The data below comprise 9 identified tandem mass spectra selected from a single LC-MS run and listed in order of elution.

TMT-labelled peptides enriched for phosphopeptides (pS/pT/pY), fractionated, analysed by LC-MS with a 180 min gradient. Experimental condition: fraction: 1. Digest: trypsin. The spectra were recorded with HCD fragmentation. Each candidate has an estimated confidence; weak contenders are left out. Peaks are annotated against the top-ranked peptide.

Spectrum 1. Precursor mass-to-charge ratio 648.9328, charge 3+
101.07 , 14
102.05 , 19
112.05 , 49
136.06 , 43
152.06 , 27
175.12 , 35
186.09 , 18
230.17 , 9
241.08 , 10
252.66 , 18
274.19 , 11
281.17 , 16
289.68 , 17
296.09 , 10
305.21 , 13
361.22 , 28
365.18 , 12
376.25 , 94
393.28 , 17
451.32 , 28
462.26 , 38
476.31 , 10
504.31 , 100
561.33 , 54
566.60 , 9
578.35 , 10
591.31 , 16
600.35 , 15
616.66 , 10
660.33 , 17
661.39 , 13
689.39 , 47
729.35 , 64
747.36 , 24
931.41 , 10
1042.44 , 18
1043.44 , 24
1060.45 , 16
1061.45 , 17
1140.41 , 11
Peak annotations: Imm-Q = 101.07 | Imm-E = 102.05 | y1 = 175.12 | QG internal = 186.09 | y2 = 274.19 | intact tag = 305.21 | y3 = 361.22 | b1 = 376.25 | y4 = 462.26 | a2 = 476.31 | b2 = 504.31 | b3 = 561.33 | y5 = 591.31 | y6-H3PO4 = 660.33 | a4 = 661.39 | b4 = 689.39 | y7-H3PO4 = 747.36
Best match: (+304.21)-AQGQES(+79.97)DSS(+79.97)ETSVR, probability 0.85; (+304.21)-AQGQES(+79.97)DS(+79.97)SETSVR, probability 0.10
Mass error: -3.6 ppm | Bonds covered: 9 of 13 | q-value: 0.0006

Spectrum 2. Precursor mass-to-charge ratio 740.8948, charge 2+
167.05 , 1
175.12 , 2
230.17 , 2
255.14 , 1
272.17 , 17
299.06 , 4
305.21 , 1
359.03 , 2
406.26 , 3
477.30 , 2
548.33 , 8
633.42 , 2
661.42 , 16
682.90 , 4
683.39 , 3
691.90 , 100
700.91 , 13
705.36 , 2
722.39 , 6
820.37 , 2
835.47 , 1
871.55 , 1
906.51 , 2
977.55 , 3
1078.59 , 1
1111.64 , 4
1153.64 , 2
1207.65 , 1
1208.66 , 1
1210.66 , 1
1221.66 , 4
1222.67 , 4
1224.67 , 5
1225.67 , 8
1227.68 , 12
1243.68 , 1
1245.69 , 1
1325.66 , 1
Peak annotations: y1 = 175.12 | y2-NH3 = 255.14 | y2 = 272.17 | intact tag = 305.21 | b1 = 406.26 | b2 = 477.30 | b3 = 548.33 | a4 = 633.42 | b4 = 661.42 | parent-H3PO4++ = 691.90 | y7-H3PO4 = 722.39 | y7 = 820.37 | y8-H3PO4 = 835.47 | b6 = 871.55 | y9-H3PO4 = 906.51 | y10-H3PO4 = 977.55 | b9-H3PO4 = 1111.64
Best match: (+304.21)-TAAIPINGS(+79.97)PR, probability 0.98
Mass error: -1.4 ppm | Bonds covered: 7 of 10 | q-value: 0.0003

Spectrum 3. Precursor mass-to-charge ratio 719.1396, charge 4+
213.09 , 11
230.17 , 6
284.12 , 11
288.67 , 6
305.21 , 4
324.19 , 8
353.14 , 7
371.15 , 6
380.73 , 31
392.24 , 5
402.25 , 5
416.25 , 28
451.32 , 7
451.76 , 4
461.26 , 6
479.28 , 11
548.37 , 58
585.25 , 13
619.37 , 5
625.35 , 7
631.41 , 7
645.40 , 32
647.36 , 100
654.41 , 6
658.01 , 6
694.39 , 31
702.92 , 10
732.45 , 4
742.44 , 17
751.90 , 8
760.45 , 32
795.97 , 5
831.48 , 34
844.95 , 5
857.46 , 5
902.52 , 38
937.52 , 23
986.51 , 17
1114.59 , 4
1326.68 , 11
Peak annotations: PD internal = 213.09 | APD internal = 284.12 | intact tag = 305.21 | PDAS internal = 371.15 | y4-H3PO4++ = 380.73 | b1 = 392.24 | y1 = 451.32 | b2-H2O = 461.26 | b2 = 479.28 | y2 = 548.37 | PDASVD internal = 585.25 | a4 = 619.37 | y3-H3PO4 = 631.41 | y6-H3PO4++ = 645.40 | b4 = 647.36 | y12+++ = 658.01 | y6++ = 694.39 | y7-H3PO4++ = 702.92 | a5 = 732.45 | b5-H2O = 742.44 | y7++ = 751.90 | b5 = 760.45 | y9-H3PO4++ = 795.97 | b6 = 831.48 | y9++ = 844.95 | b7 = 902.52 | y12-H3PO4++ = 937.52 | y12++ = 986.51 | b9 = 1114.59
Best match: (+304.21)-SSPALAAPDASVDPK(+304.21)ET(+79.97)PK(+304.21), probability 0.98
Mass error: -3.9 ppm | Bonds covered: 12 of 18 | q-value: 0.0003

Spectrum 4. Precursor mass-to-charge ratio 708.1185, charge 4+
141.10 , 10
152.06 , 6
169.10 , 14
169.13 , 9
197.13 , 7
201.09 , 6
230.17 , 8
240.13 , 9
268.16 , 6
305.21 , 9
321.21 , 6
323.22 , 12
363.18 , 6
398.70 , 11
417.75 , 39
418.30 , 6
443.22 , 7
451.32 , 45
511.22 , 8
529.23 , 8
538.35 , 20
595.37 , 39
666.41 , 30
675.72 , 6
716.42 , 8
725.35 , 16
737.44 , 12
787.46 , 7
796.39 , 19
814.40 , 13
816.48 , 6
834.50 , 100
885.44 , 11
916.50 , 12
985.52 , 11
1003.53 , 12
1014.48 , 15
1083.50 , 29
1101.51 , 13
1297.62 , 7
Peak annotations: PA-CO internal = 141.10 | PA internal = 169.10 | PV-CO internal = 169.13 | PV internal = 197.13 | AE internal = 201.09 | PAA internal = 240.13 | PVA internal = 268.16 | intact tag = 305.21 | y6++ = 417.75 | b1 = 418.30 | y1 = 451.32 | y2 = 538.35 | y3 = 595.37 | y4 = 666.41 | b5-H3PO4 = 716.42 | b4-H2O = 725.35 | y5 = 737.44 | b6-H3PO4 = 787.46 | b5-H2O = 796.39 | b5 = 814.40 | y6-H2O = 816.48 | y6 = 834.50 | b6 = 885.44 | b7-H3PO4 = 916.50 | b8-H3PO4 = 1003.53 | b7 = 1014.48 | b8-H2O = 1083.50 | b8 = 1101.51 | b10 = 1297.62
Best match: (+304.21)-LS(+79.97)ASAAESPVAGGSGGAAAVPAAGSK(+304.21), probability 0.85
Mass error: -4.1 ppm | Bonds covered: 12 of 25 | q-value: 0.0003

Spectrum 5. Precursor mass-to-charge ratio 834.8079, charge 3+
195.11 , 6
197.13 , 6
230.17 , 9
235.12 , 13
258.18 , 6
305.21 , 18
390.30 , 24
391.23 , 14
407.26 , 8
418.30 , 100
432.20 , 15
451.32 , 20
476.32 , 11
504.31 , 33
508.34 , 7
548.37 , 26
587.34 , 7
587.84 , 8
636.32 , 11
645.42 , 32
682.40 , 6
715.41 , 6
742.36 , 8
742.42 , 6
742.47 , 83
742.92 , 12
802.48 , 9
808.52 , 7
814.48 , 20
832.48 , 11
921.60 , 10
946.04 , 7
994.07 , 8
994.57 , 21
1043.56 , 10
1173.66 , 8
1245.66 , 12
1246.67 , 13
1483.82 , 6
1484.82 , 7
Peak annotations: PP internal = 195.11 | PV internal = 197.13 | PH internal = 235.12 | intact tag = 305.21 | a1 = 390.30 | PPPV internal = 391.23 | PPVI internal = 407.26 | b1 = 418.30 | y1 = 451.32 | PPPVI internal = 504.31 | y2 = 548.37 | y8-H3PO4++ = 587.34 | y8-H3PO4++ isotope = 587.84 | y8++ = 636.32 | y3 = 645.42 | y12-H3PO4++ = 742.42 | y4 = 742.47 | b5 = 808.52 | b6 = 921.60 | y17-H3PO4++ = 994.07 | y8-H3PO4 = 1173.66 | y12-H3PO4 = 1483.82 | y12-H3PO4 isotope = 1484.82
Best match: (+304.21)-LPPPVIPGGVPHQS(+79.97)PPPK(+304.21), probability 0.85
Mass error: -1.5 ppm | Bonds covered: 8 of 17 | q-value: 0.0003

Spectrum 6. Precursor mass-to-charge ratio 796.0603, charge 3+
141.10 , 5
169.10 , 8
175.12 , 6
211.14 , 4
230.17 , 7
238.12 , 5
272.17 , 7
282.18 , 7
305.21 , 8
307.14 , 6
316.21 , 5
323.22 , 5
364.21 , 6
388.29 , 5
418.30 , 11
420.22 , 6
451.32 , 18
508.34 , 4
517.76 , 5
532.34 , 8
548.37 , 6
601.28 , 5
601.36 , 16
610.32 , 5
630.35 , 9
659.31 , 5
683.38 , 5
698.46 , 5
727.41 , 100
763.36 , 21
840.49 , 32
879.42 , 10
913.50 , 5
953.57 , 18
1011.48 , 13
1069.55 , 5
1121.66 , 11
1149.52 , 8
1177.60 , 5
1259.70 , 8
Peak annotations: PA-CO internal = 141.10 | PA internal = 169.10 | y1 = 175.12 | LP internal = 211.14 | y2 = 272.17 | PAL internal = 282.18 | intact tag = 305.21 | y7++ = 364.21 | b1 = 418.30 | b2 = 532.34 | b3-H3PO4 = 601.36 | y6 = 630.35 | y7 = 727.41 | y8 = 840.49 | b5-H2O = 879.42 | b6-H3PO4 = 913.50 | y9 = 953.57 | b6 = 1011.48 | y11 = 1121.66
Best match: (+304.21)-LNS(+79.97)PTNSS(+79.97)PALLPSAVTPR, probability 0.90; (+304.21)-LNS(+79.97)PTNS(+79.97)SPALLPSAVTPR, probability 0.10
Mass error: -3.2 ppm | Bonds covered: 10 of 18

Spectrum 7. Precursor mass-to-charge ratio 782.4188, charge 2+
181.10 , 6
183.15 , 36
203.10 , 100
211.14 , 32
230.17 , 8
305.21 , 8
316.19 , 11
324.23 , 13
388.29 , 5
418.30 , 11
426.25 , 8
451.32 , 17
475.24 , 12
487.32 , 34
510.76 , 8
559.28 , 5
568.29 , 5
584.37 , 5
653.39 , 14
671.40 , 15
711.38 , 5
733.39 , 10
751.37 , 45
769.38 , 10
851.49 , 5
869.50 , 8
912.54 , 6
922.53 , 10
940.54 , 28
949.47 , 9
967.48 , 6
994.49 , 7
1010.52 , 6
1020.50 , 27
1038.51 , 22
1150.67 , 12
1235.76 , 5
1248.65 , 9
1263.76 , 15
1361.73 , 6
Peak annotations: PI-CO internal = 183.15 | y2 = 203.10 | PI internal = 211.14 | intact tag = 305.21 | y3 = 316.19 | PIL internal = 324.23 | b1 = 418.30 | b2-H3PO4 = 487.32 | b3-H3PO4 = 584.37 | b4-H3PO4 = 671.40 | b4-H2O = 751.37 | b4 = 769.38 | b6-H3PO4 = 869.50 | b7-H3PO4 = 940.54 | b6-H2O = 949.47 | b6 = 967.48 | a7 = 1010.52 | b7-H2O = 1020.50 | b7 = 1038.51 | b9-H3PO4 = 1150.67 | b9 = 1248.65 | b10-H3PO4 = 1263.76 | b10 = 1361.73
Best match: (+304.21)-LS(+79.97)PSPTAPILPS, probability 0.99
Mass error: -3.3 ppm | Bonds covered: 6 of 11 | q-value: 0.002

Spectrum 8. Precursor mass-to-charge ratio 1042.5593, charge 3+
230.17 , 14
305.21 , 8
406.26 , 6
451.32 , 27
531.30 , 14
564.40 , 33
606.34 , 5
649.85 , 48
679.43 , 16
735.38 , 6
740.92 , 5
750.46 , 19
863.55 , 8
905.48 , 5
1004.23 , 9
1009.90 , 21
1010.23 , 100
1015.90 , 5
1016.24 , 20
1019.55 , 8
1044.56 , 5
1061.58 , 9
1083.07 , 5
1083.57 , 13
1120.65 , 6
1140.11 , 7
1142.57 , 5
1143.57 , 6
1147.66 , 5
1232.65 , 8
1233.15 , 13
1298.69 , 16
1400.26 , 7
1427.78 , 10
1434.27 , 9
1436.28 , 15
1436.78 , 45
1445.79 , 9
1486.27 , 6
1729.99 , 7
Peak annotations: intact tag = 305.21 | b1 = 406.26 | y1 = 451.32 | b7++ = 531.30 | y2 = 564.40 | b3 = 606.34 | b10-H3PO4++ = 649.85 | y3 = 679.43 | b4 = 735.38 | y4 = 750.46 | y5 = 863.55 | b6 = 905.48 | parent-H3PO4+++ = 1009.90 | b7-NH3 = 1044.56 | b7 = 1061.58 | b18-H3PO4++ = 1083.07 | y7 = 1120.65 | b21-H3PO4++ = 1232.65 | b21-H3PO4++ isotope = 1233.15 | b10-H3PO4 = 1298.69 | y13 = 1729.99
Best match: (+304.21)-TEAEGLRPAS(+79.97)PLGLTQEQLADLK(+304.21), probability 0.98
Mass error: -3.4 ppm | Bonds covered: 12 of 22 | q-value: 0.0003

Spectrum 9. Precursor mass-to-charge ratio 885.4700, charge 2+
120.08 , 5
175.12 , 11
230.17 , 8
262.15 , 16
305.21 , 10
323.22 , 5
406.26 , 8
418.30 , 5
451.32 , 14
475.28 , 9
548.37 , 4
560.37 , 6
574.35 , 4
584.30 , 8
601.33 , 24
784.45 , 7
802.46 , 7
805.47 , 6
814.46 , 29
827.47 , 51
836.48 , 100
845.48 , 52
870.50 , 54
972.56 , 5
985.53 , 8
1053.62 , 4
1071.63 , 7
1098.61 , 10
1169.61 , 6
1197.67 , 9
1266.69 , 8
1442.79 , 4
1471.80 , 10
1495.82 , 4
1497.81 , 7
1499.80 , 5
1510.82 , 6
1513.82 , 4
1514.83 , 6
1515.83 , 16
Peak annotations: y1 = 175.12 | y2 = 262.15 | intact tag = 305.21 | b1 = 406.26 | b2-H3PO4 = 475.28 | b3-H3PO4 = 574.35 | y5-NH3 = 584.30 | y5 = 601.33 | b5-H3PO4 = 802.46 | parent-H3PO4++ = 836.48 | y8 = 870.50 | b7-H3PO4 = 972.56 | y9 = 985.53 | b8-H3PO4 = 1071.63 | y10 = 1098.61 | b8 = 1169.61 | y11 = 1197.67 | y12-H3PO4 = 1266.69
Best match: (+304.21)-TS(+79.97)VLDGIVPIESR, probability 0.99
Mass error: -2.4 ppm | Bonds covered: 8 of 12 | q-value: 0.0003